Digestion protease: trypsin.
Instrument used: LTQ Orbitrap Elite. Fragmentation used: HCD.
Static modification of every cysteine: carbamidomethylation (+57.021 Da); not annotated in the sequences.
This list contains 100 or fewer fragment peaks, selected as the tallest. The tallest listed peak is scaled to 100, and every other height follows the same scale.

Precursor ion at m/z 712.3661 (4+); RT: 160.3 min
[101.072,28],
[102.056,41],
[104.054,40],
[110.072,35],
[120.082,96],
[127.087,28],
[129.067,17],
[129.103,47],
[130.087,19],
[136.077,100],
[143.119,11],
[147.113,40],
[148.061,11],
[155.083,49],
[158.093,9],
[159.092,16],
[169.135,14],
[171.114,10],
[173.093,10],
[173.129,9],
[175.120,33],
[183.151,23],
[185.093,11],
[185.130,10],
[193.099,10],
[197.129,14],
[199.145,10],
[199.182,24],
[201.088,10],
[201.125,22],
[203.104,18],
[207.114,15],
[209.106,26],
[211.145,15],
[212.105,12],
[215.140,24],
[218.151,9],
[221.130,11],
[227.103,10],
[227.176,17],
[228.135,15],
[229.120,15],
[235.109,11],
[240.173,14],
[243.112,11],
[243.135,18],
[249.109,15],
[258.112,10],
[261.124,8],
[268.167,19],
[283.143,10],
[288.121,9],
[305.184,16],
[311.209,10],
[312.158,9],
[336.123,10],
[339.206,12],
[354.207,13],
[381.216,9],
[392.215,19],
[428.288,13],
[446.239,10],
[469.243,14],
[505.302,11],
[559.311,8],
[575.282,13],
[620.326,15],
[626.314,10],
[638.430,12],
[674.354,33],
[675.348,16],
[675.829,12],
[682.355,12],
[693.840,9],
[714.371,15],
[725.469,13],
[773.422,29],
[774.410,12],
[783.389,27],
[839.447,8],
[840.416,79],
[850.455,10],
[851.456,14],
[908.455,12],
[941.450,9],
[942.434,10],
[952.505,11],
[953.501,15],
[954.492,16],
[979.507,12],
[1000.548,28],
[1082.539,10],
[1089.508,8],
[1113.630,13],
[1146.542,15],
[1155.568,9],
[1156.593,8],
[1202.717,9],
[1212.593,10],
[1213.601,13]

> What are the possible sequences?
GPIATADLVVAHDGFTAGAELGYDISSAK
Estimated confidence: 99%

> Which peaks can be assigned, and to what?
- imm(E), 102.056
- imm(H), 110.072
- imm(F), 120.082
- a2, 127.087
- y1-18, 129.103
- y1-17, 130.087
- imm(Y), 136.077
- y1, 147.113
- b2, 155.083
- y2-17, 201.125
- y2, 218.151
- a3, 240.173
- b3, 268.167
- int. TAD, 288.121
- y3, 305.184
- a4, 311.209
- int. GYD, 336.123
- b4, 339.206
- y4, 392.215
- y5, 505.302
- y6, 620.326
- b7, 626.314
- b16-18^2, 774.410
- y7, 783.389
- y8, 840.416
- y9, 953.501
- y10, 1082.539

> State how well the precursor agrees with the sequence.
The mass error is +7.7 ppm, as the calculated m/z is 712.3606.

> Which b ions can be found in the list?
b2, b3, b4 and b7.

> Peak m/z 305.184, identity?
Peak at m/z 305.184, assigned y3: the last 3 residues (SAK), charge 1+.